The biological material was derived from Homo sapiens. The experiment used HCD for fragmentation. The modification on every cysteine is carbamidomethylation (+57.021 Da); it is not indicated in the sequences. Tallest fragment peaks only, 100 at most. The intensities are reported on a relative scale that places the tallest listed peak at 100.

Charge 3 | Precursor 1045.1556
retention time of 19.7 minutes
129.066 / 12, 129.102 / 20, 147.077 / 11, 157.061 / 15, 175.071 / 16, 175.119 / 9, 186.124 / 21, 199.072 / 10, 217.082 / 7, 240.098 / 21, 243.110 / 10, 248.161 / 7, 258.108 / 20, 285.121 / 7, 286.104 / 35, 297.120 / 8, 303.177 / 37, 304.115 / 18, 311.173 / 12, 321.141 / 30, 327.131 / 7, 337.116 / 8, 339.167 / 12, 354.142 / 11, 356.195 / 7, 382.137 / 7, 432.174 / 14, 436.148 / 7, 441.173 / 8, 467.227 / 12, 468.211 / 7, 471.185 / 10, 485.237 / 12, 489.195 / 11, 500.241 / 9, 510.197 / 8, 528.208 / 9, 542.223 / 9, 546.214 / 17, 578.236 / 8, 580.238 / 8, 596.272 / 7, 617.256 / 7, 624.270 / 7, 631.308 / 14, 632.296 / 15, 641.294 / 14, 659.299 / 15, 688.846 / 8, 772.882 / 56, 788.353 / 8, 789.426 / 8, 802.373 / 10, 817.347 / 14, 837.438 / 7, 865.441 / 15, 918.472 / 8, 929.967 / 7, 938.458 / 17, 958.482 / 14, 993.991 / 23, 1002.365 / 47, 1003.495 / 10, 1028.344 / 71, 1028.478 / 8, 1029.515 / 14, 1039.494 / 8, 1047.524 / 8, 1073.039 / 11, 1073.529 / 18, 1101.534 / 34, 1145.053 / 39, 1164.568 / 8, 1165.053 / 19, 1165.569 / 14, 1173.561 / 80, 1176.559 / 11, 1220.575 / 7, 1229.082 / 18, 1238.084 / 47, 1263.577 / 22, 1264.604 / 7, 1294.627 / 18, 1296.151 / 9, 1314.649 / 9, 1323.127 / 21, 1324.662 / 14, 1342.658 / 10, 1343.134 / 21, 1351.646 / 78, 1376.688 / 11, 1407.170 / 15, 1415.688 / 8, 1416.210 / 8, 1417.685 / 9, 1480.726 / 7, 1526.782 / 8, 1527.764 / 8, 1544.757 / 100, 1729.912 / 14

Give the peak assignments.
248.161 y2 +TK | 789.426 y6 | 918.472 y7 +E | 1047.524 y8 +E | 1176.559 y9 +E | 1263.577 y10 +S | 632.296 y10(2+) | 1376.688 y11 +L | 688.846 y11(2+) | 1544.757 y13 +PA | 772.882 y13(2+) | 865.441 y15(2+) +GK | 929.967 y16(2+) +E | 958.482 y17(2+) +G | 993.991 y18(2+) +A | 1029.515 y19(2+) +A | 1073.039 y20(2+) +S | 1101.534 y21(2+) +G | 1145.053 y22(2+) +S | 1173.561 y23(2+) +G | 1238.084 y24(2+) +E | 1294.627 y25(2+) +L | 1323.127 y26(2+) +G | 1351.646 y27(2+) +G | 1415.688 y28(2+) +Q | 175.071 b2 +SS | 304.115 b3 +E | 432.174 b4 +Q | 489.195 b5 +G | 546.214 b6 +G | 659.299 b7 +L | 788.353 b8 +E | 129.102 y1-H2O | 1164.568 y23-H2O(2+) | 1165.053 y23-NH3(2+) | 1229.082 y24-H2O(2+) | 1314.649 y26-NH3(2+) | 1342.658 y27-H2O(2+) | 1343.134 y27-NH3(2+) | 1407.170 y28-NH3(2+) | 157.061 b2-H2O | 286.104 b3-H2O | 471.185 b5-H2O | 528.208 b6-H2O | 641.294 b7-H2O | 147.077 a2 | 631.308 a7 | 1039.494 prec-NH3(3+) | 129.066 int(AG) | 186.124 int(GK) | 199.072 int(SE-H2O) | 217.082 int(SE) | 240.098 int(EQ-H2O) | 243.110 int(QGG) | 258.108 int(EQ) | 356.195 int(QGGL)

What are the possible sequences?
1. SSEQGGLEGSGSAAGEGKPALSEEERQEQTK: secure

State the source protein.
UBX domain-containing protein 1 (UBXN1, Q04323), residues 66 to 96.